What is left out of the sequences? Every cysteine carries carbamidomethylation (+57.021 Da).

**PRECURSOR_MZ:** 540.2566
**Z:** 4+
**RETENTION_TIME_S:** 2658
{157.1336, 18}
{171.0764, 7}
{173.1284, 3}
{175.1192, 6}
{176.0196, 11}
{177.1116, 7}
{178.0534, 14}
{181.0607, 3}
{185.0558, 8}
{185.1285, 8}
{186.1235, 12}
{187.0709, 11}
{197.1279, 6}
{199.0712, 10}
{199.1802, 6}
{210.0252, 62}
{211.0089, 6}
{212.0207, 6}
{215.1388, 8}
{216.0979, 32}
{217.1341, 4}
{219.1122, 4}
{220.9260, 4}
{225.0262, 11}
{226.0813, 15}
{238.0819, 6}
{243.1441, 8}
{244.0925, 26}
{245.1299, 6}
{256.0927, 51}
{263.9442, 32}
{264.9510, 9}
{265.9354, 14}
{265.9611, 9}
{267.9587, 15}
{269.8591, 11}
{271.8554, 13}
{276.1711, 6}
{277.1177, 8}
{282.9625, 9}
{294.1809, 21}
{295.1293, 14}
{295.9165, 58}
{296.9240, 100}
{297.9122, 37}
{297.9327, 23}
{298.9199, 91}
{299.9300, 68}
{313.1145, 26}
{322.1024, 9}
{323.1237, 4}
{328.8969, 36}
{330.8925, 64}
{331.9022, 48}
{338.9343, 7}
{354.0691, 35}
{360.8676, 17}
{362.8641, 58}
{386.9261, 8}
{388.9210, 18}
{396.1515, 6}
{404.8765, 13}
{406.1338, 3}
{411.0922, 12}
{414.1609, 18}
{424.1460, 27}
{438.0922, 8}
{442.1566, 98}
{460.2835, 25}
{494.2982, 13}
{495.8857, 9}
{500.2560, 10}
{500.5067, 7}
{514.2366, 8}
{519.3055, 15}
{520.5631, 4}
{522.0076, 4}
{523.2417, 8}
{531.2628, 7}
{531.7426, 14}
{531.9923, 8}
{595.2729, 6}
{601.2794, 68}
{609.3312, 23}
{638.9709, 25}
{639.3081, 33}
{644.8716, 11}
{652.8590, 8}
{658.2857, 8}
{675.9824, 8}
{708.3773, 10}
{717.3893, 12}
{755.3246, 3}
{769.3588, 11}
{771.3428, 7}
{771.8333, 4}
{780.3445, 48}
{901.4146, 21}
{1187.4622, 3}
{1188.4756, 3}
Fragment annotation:
- y2, 294.18
- y4, 494.30
- y5, 609.33
- y6, 769.36
- y9, 1187.46
- y10++, 658.29
- y12++, 780.34
- y12+++, 520.56
- y15++, 901.41
- y15+++, 601.28
- y16+++, 638.97
- b2, 244.09
- y2-H2O, 276.17
- y12-H2O++, 771.34
- y12-NH3++, 771.83
- b2-H2O, 226.08
- a2, 216.10
- y16+++ M+1, 639.31
- y9 M+1, 1188.48
Matches:
#1 NEIGGKPFKCEECDSIFK, very high
Elemental formula: C93H144N24O31S2 | Precursor mass error: +4.7 ppm | Bond coverage: 9 of 17 | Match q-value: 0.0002 | Measured neutral mass: 2156.997 Da | Residues whose order the peaks leave open: N1-E2, G4-K6, P7-F8, C10-E12, S15-I16, F17-K18

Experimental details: The sample material stems from Homo sapiens. Enzyme: trypsin. Data were collected with HCD fragmentation on Q Exactive.